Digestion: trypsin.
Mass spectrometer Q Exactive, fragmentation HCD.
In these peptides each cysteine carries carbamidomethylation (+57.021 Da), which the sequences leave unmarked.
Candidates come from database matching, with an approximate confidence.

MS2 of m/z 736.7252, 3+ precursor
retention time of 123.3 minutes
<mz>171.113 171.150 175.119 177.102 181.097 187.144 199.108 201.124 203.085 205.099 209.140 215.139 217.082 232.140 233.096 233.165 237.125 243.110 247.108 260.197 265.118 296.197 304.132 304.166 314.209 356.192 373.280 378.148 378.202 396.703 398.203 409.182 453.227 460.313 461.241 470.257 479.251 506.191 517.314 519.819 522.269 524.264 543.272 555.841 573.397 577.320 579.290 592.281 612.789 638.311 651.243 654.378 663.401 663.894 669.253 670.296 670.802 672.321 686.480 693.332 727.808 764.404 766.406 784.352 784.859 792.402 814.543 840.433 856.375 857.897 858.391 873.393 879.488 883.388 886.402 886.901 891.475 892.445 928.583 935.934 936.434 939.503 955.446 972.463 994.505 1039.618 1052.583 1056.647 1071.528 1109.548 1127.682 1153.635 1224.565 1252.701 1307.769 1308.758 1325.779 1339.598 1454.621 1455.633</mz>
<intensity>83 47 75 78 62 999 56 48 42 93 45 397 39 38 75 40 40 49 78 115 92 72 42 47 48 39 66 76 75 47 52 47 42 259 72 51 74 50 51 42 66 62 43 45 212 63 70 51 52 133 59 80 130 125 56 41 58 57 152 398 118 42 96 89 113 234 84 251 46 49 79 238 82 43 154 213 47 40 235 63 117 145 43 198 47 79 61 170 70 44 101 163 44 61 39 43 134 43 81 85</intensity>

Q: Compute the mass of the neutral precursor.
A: In daltons, 2207.154, from (m/z − 1.00728) × 3.

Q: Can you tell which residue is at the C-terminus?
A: Lysine, K.

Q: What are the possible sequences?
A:
  TIYTMASDPTAQNQILSLIK (confident)

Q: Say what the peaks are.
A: 260.197 -> y2, 373.280 -> y3, 187.144 -> y3 2+, 460.313 -> y4, 573.397 -> y5, 686.480 -> y6, 814.543 -> y7, 928.583 -> y8, 1056.647 -> y9, 1127.682 -> y10, 1325.779 -> y12, 215.139 -> b2, 378.202 -> b3, 479.251 -> b4, 883.388 -> b8, 1039.618 -> y9-NH3, 519.819 -> y9-H2O 2+, 1307.769 -> y12-H2O, 1308.758 -> y12-NH3, 461.241 -> b4-H2O, 592.281 -> b5-H2O, 296.197 -> internal-ILS-H2O, 304.132 -> internal-TMA, 314.209 -> internal-ILS, 356.192 -> internal-NQI, 398.203 -> internal-PTAQ
Further peaks fit a co-eluting peptide: HVGDLGNVVAGDDGKACIDMTDALVTLVGEHSVVGR (5+, m/z 736.17): 175.119 -> y1, 232.140 -> y2, 409.182 -> b4, 522.269 -> b5, 579.290 -> b6, 693.332 -> b7, 792.402 -> b8, 840.433 -> y8, 939.503 -> y9, 1052.583 -> y10, 1153.635 -> y11, 1252.701 -> y12